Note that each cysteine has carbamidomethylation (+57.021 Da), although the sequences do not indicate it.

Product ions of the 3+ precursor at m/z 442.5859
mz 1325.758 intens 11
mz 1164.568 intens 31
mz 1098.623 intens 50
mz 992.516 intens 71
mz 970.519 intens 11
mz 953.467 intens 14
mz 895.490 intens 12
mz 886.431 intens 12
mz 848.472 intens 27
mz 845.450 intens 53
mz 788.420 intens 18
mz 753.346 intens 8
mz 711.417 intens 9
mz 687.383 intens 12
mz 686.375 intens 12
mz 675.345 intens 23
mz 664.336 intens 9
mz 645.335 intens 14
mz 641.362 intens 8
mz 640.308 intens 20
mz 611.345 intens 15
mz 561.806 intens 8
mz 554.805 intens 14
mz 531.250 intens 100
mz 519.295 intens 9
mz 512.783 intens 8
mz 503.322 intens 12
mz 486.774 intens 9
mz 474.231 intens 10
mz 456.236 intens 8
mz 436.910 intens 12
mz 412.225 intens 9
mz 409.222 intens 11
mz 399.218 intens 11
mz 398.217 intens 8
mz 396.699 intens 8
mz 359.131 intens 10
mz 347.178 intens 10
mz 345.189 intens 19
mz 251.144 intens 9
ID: NIHLHAHSLVGK (99%)
Modified residues: none
Calculated monoisotopic mass: 1324.7364 Da
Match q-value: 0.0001
Source protein: Nuclear factor NF-kappa-B p105 subunit (NFKB1, P19838)
Residues whose order the peaks leave open: N1-I2, H3-L4, S8-V10, G11-K12
Peak labels: b3-H2O (347.178); int. AHSL (409.222); b7++ (412.225); prec-NH3+++ (436.910); y5 (503.322); b10++ (561.806); b6 (686.375); y7 (711.417); y8 (848.472); y10 (1098.623)

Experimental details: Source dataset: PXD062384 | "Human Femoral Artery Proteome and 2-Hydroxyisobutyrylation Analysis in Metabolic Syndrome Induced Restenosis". Sample species: Homo sapiens. The protease used was trypsin. MS/MS acquired on timsTOF Pro. Charge deconvolution was applied to those fragments whose charge was readable.